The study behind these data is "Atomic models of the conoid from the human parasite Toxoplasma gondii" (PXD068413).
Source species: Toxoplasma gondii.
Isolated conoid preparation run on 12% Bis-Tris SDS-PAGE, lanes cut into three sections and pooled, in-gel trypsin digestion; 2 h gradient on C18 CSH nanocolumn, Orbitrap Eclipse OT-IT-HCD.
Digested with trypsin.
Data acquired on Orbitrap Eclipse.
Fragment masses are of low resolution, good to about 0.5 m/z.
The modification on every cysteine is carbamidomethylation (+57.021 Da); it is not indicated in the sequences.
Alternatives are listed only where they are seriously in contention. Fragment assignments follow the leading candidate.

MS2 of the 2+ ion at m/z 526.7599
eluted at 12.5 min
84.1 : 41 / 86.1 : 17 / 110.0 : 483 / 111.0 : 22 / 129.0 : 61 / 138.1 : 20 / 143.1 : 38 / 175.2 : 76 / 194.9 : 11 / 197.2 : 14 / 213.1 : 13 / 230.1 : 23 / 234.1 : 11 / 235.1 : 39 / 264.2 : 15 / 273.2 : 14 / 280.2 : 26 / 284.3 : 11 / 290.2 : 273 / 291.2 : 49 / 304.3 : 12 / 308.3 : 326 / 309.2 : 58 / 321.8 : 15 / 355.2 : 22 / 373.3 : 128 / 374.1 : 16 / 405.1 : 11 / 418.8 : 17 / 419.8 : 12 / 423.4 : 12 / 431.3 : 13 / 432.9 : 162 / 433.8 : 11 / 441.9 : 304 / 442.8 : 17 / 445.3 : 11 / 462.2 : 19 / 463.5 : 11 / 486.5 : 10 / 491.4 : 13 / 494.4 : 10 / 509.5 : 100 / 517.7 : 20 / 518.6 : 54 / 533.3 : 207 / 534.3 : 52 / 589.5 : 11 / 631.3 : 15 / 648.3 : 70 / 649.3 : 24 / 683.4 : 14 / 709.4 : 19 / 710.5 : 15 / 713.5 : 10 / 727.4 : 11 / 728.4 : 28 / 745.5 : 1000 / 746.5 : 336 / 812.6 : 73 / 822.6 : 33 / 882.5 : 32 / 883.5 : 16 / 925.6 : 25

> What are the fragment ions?
m/z 175.2: y1
m/z 533.3: y5
m/z 648.3: y6
m/z 745.5: y7
m/z 882.5: y8
m/z 441.9: y8^2
m/z 308.3: b3
m/z 728.4: y7-17
m/z 432.9: y8-18^2
m/z 290.2: b3-18
m/z 143.1: a2
m/z 280.2: a3
m/z 373.3: y3-18 or y7^2
m/z 110.0: immonium H
m/z 534.3: y5+i
m/z 649.3: y6+i
m/z 746.5: y7+i
m/z 883.5: y8+i

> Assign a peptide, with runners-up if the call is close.
GIHPDAASER - firm

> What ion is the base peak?
m/z 745.5, ion y7, the last 7 residues (PDAASER), charge 1+.

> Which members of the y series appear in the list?
y1, y5, y6, y7 and y8.

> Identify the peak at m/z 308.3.
m/z 308.3 is due to b3, that is, the first 3 residues (GIH), charge 1+.

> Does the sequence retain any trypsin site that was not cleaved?
No missed sites.